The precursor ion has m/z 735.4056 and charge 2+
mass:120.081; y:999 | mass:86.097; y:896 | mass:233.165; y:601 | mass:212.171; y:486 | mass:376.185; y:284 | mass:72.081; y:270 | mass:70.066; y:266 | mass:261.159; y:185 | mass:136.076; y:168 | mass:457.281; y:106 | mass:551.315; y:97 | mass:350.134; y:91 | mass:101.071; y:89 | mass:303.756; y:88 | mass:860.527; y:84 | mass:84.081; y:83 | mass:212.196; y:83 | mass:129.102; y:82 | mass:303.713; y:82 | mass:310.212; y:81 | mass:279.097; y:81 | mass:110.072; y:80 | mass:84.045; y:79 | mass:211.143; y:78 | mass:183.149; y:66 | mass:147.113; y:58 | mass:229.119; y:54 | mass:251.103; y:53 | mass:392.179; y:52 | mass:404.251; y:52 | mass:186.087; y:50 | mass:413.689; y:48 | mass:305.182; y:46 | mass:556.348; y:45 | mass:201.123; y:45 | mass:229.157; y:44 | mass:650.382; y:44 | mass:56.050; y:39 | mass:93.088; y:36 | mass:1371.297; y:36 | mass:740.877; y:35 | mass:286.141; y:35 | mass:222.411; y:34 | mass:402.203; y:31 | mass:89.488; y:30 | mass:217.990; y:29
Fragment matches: 147.113 (y1 +K) | 305.182 (y3 +SA) | 404.251 (y4 +V) | 551.315 (y5 +F) | 650.382 (y6 +V) | 860.527 (y8 +PI) | 261.159 (b2 +FL) | 376.185 (b3 +D) | 129.102 (y1-H2O) | 201.123 (y2-NH3) | 457.281 (y9-H2O^2) | 233.165 (a2) | 183.149 (int(PI-CO)) | 211.143 (int(PI)) | 229.119 (int(LD)) | 251.103 (int(DY-CO)) | 279.097 (int(DY)) | 310.212 (int(PIV)) | 350.134 (int(DYA)) | 392.179 (int(LDY)) | 556.348 (int(PIVFV)) | 70.066 (immonium P) | 72.081 (immonium V) | 84.081 (immonium K-NH3) | 86.097 (immonium L/I) | 120.081 (immonium F) | 136.076 (immonium Y)
Candidates:
#1 FLDYAPIVFVSAK, 0.99
Chemical formula: C73H108N14O18
Calculated monoisotopic mass: 1468.7966 Da
Error: +0.0 ppm
Bond coverage: 8 of 12
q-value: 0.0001
Protein match: GTPase Der (der, A0ABM9MLR9)
Residues: 319-331
Neutral mass: 1468.797 Da
Order not shown by the fragments: F1-L2, Y4-A5, P6-I7, S11-A12

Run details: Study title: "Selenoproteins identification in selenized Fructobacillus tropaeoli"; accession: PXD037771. Species: Fructobacillus tropaeoli. Recorded for this sample: strain: CRL 2034; material: cell-free extract; medium: MRSf; time: 24 h growth; extract: size-exclusion chromatography selenium peak fraction, trypsin digest. Peptides were produced with trypsin as the protease. Mass spectrometer Q Exactive HF, fragmentation HCD.